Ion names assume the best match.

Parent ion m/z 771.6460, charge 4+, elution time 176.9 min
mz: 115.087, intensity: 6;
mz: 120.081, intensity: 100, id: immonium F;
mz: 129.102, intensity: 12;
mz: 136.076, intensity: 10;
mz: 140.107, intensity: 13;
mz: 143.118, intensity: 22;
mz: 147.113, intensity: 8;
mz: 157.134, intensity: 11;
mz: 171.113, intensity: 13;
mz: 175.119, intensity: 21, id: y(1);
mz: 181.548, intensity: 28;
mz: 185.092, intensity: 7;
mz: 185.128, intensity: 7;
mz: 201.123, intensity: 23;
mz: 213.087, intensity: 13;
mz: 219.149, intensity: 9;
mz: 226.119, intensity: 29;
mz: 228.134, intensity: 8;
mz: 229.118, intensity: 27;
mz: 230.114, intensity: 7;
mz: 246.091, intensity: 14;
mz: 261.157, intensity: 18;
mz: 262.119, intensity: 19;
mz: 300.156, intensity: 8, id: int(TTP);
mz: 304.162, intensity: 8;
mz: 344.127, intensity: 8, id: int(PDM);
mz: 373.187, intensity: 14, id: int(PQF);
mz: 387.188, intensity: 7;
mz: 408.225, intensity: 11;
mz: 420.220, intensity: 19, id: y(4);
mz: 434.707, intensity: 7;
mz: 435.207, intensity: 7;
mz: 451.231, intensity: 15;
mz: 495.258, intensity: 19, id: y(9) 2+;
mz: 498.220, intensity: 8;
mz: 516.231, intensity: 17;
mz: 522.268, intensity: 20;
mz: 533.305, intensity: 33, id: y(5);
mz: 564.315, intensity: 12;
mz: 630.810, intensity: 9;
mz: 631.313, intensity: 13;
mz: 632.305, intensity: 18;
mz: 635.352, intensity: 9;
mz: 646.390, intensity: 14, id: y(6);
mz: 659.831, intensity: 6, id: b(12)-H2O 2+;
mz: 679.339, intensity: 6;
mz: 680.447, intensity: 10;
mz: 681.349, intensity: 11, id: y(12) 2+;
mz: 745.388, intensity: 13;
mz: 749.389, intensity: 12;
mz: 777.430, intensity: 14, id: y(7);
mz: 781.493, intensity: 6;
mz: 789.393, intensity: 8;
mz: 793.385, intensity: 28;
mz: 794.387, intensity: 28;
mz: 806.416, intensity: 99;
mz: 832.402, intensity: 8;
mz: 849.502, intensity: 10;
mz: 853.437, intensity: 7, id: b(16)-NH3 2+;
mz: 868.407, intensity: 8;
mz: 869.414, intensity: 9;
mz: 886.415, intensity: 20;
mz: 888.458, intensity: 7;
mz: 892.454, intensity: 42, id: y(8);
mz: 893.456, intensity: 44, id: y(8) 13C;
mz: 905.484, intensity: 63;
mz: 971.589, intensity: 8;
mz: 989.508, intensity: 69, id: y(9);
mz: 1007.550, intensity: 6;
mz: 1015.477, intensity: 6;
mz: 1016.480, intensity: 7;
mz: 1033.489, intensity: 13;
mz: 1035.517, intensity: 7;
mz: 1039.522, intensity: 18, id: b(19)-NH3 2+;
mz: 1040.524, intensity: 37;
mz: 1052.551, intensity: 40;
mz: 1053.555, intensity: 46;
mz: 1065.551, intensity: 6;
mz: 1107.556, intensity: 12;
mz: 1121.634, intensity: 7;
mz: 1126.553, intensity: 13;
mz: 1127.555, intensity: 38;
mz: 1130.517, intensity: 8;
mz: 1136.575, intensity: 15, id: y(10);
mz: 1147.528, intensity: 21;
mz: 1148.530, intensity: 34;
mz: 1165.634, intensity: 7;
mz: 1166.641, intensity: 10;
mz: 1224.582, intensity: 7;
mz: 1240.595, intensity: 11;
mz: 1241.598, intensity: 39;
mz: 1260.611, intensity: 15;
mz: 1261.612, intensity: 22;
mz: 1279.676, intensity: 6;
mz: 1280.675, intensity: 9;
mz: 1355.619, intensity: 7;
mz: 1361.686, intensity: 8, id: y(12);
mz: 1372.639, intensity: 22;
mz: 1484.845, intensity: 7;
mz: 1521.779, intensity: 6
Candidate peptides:
1) GTLK(cam)GHNGWVTQIATTPQFPDMILSASR (unlikely, 25%)
2) GTLKGH(cam)NGWVTQIATTPQFPDMILSASR (unlikely, 10%)
Too few site-determining ions to place the modification firmly.

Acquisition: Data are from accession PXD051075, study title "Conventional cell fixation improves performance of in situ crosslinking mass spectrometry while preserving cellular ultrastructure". Organisms in this study: Escherichia coli and Homo sapiens. Digested with trypsin. Spectra were recorded on Orbitrap Eclipse using HCD fragmentation.